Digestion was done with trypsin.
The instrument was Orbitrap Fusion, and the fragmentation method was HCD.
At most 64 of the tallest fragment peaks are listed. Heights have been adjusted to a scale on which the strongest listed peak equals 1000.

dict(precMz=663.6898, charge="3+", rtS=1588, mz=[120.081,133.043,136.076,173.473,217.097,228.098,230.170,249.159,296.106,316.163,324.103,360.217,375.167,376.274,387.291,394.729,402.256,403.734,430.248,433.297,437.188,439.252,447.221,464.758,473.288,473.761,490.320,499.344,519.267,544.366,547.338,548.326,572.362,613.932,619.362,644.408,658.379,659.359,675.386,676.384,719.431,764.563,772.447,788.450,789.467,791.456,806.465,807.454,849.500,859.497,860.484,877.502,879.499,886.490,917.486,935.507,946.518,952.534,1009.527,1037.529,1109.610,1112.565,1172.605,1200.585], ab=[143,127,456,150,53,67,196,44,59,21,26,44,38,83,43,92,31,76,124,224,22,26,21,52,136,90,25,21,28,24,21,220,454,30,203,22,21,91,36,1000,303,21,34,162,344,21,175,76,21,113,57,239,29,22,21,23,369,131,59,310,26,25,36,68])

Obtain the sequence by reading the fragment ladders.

The precursor at m/z 663.6898 with charge 3+ has a neutral mass of 1988.048 Da.

The y series goes from the C-terminus, and its starting value is water plus a proton (19.018):
y1 376.274: +357.256 = K(+229.16)
y2 548.326: +172.052 = D(+57.02)
y3 619.362: +71.036 = A
y4 676.384: +57.022 = G
y5 789.467: +113.083 = L/I
y6 952.534: +163.067 = Y
y7 1112.565: +160.031 = C(+57.02)
Final y -> MH+: 876.49 = a gap (residues unknown)

The b ladder begins at 1.007 (a proton) and is read from the N-terminus:
b2 402.256: +401.249 = a gap that could be A + T, after taking off the terminal +229.16
b3 473.288: +71.032 = A
b4 572.362: +99.074 = V
b5 719.431: +147.069 = F
b6 806.465: +87.034 = S
b7 877.502: +71.037 = A
b8 1037.529: +160.027 = C(+57.02)
b9 1200.585: +163.056 = Y

These steps get as far as [gap 401.249]AVFSAC(+57.02)YLGAD(+57.02)K(+229.16), leaving the gaps open. Read L as L or I.

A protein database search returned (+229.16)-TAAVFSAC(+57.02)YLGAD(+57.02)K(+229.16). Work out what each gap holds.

(+229.16)-TA accounts for the 401.249 gap (calc. 401.248).
Peptide mass: 1988.044 Da (calculated).

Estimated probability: 90%
Explained peaks: imm. F 120.081, imm. C(cam) 133.043, imm. Y 136.076, cleaved tag 230.170, C(+57.02)Y-28 internal 296.106, C(+57.02)Y internal 324.103, y1 376.274, b2 402.256, C(+57.02)YL internal 437.188, b3 473.288, a4 544.366, y2 548.326, b4 572.362, y3 619.362, y4-18 658.379, y4-17 659.359, y4 676.384, b5 719.431, y5-17 772.447, b6-18 788.450, y5 789.467, b6 806.465, a7 849.500, b7-18 859.497, b7 877.502, y6-17 935.507, y6 952.534, b8 1037.529, y7 1112.565, a9 1172.605, b9 1200.585